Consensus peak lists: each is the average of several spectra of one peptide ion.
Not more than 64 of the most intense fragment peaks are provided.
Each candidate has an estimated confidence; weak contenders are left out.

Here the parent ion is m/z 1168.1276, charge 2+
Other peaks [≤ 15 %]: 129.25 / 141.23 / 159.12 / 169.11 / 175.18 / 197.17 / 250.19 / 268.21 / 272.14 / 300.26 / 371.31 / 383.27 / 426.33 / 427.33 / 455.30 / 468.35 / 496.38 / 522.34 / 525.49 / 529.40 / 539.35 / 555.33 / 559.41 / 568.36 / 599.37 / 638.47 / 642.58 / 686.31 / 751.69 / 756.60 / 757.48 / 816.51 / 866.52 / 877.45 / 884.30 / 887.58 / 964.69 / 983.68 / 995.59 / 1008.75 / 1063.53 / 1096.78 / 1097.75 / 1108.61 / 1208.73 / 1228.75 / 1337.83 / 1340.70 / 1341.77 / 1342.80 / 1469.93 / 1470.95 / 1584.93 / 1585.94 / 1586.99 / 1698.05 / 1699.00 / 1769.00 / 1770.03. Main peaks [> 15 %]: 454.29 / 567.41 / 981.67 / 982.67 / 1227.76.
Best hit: APVWIALDEIMDPQNLGAIIR
Certainty: 0.99
Calculated mass: 2334.2406 Da
Share of listed intensity explained: 76%
Bond coverage: 15 of 20
Labelled peaks:
  175.18 y(1)
  529.40 y(5)
  642.58 y(6)
  756.60 y(7)
  981.67 y(9)
  1096.78 y(10)
  1227.76 y(11)
  1340.70 y(12)
  1469.93 y(13)
  1584.93 y(14)
  1698.05 y(15)
  1769.00 y(16)
  169.11 b(2)
  268.21 b(3)
  454.29 b(4)
  567.41 b(5)
  638.47 b(6)
  751.69 b(7)
  866.52 b(8)
  995.59 b(9)
  1108.61 b(10)
  383.27 y(3)-H2O
  964.69 y(9)-NH3
  250.19 b(3)-H2O
  141.23 a(2)
  426.33 a(4)
  539.35 a(5)
  159.12 imm(W)
  568.36 b(5)+i
  982.67 y(9)+i
  1097.75 y(10)+i
  1228.75 y(11)+i
  1341.77 y(12)+i
  1470.95 y(13)+i
  1585.94 y(14)+i
  1699.00 y(15)+i
  1770.03 y(16)+i

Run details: Sample organism: Zea mays. Which fragmentation method? HCD. MS2 resolution: low (0.5 m/z tolerance).